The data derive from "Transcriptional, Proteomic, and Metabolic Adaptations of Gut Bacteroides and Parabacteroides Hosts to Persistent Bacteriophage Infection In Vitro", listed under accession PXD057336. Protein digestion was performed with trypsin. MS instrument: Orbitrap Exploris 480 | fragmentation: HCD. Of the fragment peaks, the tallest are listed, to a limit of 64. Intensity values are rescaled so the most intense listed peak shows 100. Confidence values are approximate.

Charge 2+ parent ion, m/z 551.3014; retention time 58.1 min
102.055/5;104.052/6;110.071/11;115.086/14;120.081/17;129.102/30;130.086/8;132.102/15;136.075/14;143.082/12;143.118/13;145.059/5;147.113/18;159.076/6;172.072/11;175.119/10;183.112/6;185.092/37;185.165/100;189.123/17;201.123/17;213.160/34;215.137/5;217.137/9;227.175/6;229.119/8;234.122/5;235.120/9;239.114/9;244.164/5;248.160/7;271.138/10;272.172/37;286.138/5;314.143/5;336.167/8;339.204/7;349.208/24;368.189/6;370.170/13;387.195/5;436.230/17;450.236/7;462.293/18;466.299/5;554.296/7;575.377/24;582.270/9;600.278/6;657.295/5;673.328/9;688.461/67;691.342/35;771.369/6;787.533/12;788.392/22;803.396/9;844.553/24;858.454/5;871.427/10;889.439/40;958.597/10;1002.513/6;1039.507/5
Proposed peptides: {"VITPHTYTGI": "very high, 99%"}
Modifications: none; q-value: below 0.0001; Observed mass: 1100.588 Da; Stretches of unproven order: V1-I2, H5-T8
Fragment annotation:
102.055/5 [unassigned];104.052/6 [unassigned];110.071/11 [imm H];115.086/14 [unassigned];120.081/17 [unassigned];129.102/30 [unassigned];130.086/8 [unassigned];132.102/15 [y1];136.075/14 [imm Y];143.082/12 [unassigned];143.118/13 [unassigned];145.059/5 [unassigned];147.113/18 [unassigned];159.076/6 [unassigned];172.072/11 [unassigned];175.119/10 [unassigned];183.112/6 [unassigned];185.092/37 [unassigned];185.165/100 [a2];189.123/17 [y2];201.123/17 [unassigned];213.160/34 [b2];215.137/5 [unassigned];217.137/9 [unassigned];227.175/6 [unassigned];229.119/8 [unassigned];234.122/5 [unassigned];235.120/9 [unassigned];239.114/9 [unassigned];244.164/5 [unassigned];248.160/7 [unassigned];271.138/10 [unassigned];272.172/37 [unassigned];286.138/5 [unassigned];314.143/5 [unassigned];336.167/8 [internal TPH];339.204/7 [unassigned];349.208/24 [unassigned];368.189/6 [unassigned];370.170/13 [unassigned];387.195/5 [unassigned];436.230/17 [unassigned];450.236/7 [unassigned];462.293/18 [unassigned];466.299/5 [unassigned];554.296/7 [unassigned];575.377/24 [unassigned];582.270/9 [unassigned];600.278/6 [internal PHTYT];657.295/5 [internal PHTYTG];673.328/9 [y6-H2O];688.461/67 [unassigned];691.342/35 [y6];771.369/6 [unassigned];787.533/12 [unassigned];788.392/22 [y7];803.396/9 [unassigned];844.553/24 [unassigned];858.454/5 [unassigned];871.427/10 [y8-H2O];889.439/40 [y8];958.597/10 [unassigned];1002.513/6 [unassigned];1039.507/5 [unassigned]
Probably mixed in: AANGVIIITTK (2+, m/z 550.84): b2 143.082, y1 147.113, y2 248.160, b4 314.143, y3 349.208, y4 462.293, y5 575.377, y6 688.461, y7 787.533, y8 844.553, y9 958.597